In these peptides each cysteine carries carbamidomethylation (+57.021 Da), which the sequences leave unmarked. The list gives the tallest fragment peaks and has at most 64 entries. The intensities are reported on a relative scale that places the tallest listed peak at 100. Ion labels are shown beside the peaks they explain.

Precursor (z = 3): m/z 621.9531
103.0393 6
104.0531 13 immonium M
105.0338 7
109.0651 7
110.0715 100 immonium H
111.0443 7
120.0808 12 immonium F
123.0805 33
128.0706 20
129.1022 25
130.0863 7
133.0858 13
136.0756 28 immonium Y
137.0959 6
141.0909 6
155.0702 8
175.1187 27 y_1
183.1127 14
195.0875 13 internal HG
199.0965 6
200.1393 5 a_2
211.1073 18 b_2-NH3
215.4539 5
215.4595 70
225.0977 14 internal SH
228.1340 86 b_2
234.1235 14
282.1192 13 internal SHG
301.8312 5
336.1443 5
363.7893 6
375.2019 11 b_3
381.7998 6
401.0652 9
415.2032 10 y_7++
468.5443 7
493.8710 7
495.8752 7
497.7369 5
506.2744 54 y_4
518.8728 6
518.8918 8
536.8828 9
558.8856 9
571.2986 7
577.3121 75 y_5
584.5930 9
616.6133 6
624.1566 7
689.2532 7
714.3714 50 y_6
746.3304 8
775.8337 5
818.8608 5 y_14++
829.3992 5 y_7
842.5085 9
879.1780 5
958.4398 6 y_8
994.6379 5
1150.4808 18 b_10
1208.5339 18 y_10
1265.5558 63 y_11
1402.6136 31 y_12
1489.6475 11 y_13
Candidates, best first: {"LNFSHGSYEDHATMVR": 0.99}
Elemental formula: C80H118N24O26S
Error: +0.3 ppm
Explained intensity: 62%
Backbone bonds with an ion: 11 of 15
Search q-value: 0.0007
Species: Synechocystis sp.
Observed mass: 1862.837 Da
Order not fixed by the main ion series: L1-N2, S7-Y8, T13-V15

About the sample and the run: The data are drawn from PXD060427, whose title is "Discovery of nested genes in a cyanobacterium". The sample originates from Synechocystis sp. PCC 6803. The sample: strain: PCC 6803 wild type; material: cells; genotype: wild type carrying rhamnose-inducible FLAG-tagged protein plasmid; medium: CD medium, high-density cultivation; time: 24 h after rhamnose induction; extract: anti-FLAG co-immunoprecipitation eluate. Digest: trypsin. The spectra were recorded on Q Exactive HF. Fragment m/z values are singly charged equivalents where a charge could be assigned, and as recorded otherwise.